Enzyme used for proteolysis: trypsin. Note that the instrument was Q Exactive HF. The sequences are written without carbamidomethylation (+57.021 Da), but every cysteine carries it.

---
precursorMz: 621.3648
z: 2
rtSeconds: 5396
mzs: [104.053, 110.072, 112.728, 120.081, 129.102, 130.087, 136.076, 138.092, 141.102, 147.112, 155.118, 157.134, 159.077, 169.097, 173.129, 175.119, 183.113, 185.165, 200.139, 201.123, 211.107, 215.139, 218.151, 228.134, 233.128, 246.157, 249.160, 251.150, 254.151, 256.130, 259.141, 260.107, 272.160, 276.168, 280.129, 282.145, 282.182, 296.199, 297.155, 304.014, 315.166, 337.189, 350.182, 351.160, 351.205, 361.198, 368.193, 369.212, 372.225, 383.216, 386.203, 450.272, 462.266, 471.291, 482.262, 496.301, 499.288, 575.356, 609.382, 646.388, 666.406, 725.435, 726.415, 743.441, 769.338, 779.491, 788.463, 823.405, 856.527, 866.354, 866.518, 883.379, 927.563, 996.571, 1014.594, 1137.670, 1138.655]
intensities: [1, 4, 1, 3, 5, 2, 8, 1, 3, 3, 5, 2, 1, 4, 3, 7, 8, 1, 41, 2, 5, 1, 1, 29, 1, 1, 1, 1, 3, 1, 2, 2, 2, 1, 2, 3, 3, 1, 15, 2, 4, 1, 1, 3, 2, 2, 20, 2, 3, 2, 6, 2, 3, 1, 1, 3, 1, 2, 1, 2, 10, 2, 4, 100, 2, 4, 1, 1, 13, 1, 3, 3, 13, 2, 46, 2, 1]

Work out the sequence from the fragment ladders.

The 2+ precursor at m/z 621.3648 corresponds to a neutral mass of 1240.715 Da.

y ions, from the C-terminus, starting at water plus a proton (19.018):
y1 175.119: +156.101 = R
y2 276.168: +101.049 = T
y? 462.266: +186.098 = a gap, perhaps W, or S + V
y? 575.356: +113.090 = L/I
y? 646.388: +71.032 = A
y? 743.441: +97.053 = P
y? 856.527: +113.086 = L/I
y? 927.563: +71.036 = A
y? 1014.594: +87.031 = S
MH+ - last y ion: 227.13 = a gap, perhaps A + R, or L/I + N, or Q + V

b series (read from the N-terminus; start 1.007, a proton):
b2 228.134: +227.127 = a gap, perhaps A + R, or L/I + N, or Q + V
b3 315.166: +87.032 = S
b4 386.203: +71.037 = A
b5 499.288: +113.085 = L/I

From these steps alone: [227.127]SALPAL[186.098]TR. Mass does not tell L from I, so L stands for either.

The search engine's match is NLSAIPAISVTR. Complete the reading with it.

227.127 = NL (calculated 227.127)
186.098 = SV (calculated 186.100)
The whole peptide comes to 1240.714 Da, against 1240.715 measured.

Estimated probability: 99%
Identified fragments:
  743.441 y7
  1014.594 y10
  200.139 a2
  228.134 b2
  368.193 b4-H2O
  297.155 b3-H2O
  927.563 y9
  856.527 y8
  183.113 int(LS-H2O)
  175.119 y1
  386.203 b4
  211.107 b2-NH3
  726.415 y7-NH3
  315.166 b3
  169.097 int(PA)
  173.129 int(LS-CO)
  372.225 y7^2
  141.102 int(PA-CO)
  282.182 int(AIP)
  254.151 int(LSA-H2O)
  462.266 y4
  575.356 y5
  646.388 y6
  369.212 int(SAIP)
  201.123 int(LS)
  272.160 int(LSA)
  725.435 y7-H2O
  259.141 y2-NH3
  276.168 y2
  482.262 b5-NH3
  471.291 a5
  499.288 b5
  159.077 int(SA)